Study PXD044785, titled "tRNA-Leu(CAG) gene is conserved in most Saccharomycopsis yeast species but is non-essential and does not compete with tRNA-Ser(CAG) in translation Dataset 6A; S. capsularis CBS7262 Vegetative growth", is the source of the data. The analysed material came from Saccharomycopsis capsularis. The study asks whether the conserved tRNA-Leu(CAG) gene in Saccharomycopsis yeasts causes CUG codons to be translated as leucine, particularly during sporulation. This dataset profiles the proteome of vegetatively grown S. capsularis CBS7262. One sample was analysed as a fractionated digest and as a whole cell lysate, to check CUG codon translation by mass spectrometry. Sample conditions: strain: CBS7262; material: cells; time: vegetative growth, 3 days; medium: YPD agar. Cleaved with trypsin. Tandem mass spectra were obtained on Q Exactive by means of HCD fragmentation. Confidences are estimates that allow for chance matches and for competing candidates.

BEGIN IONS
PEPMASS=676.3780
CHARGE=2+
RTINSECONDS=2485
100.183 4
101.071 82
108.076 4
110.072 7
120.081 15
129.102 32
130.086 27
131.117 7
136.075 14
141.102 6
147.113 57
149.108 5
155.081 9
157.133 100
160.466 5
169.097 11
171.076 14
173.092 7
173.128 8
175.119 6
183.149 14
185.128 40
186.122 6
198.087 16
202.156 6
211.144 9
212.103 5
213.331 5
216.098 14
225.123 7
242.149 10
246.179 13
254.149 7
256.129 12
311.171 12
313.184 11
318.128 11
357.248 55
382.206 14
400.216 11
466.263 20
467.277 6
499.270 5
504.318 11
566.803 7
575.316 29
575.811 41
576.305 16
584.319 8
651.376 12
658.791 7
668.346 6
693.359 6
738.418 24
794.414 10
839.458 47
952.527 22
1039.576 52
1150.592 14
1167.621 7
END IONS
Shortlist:
  ALQSLTSK(+57.02)GYVK, 75%
  something unlisted, 25%
Observed mass: 1350.741 Da
Fragment assignments:
- 101.071: immonium Q
- 129.102: y1-H2O
- 130.086: y1-NH3
- 136.075: immonium Y
- 147.113: y1
- 157.133: a2
- 185.128: b2
- 198.087: int(QS-H2O)
- 216.098: int(QS)
- 242.149: int(LQ)
- 246.179: y2
- 313.184: b3
- 382.206: b4-H2O
- 400.216: b4
- 466.263: y4
- 575.316: y10-H2O++
- 575.811: y10-NH3++
- 584.319: y10++
- 651.376: y5
- 738.418: y6
- 839.458: y7
- 952.527: y8
- 1039.576: y9
- 1150.592: y10-NH3
- 1167.621: y10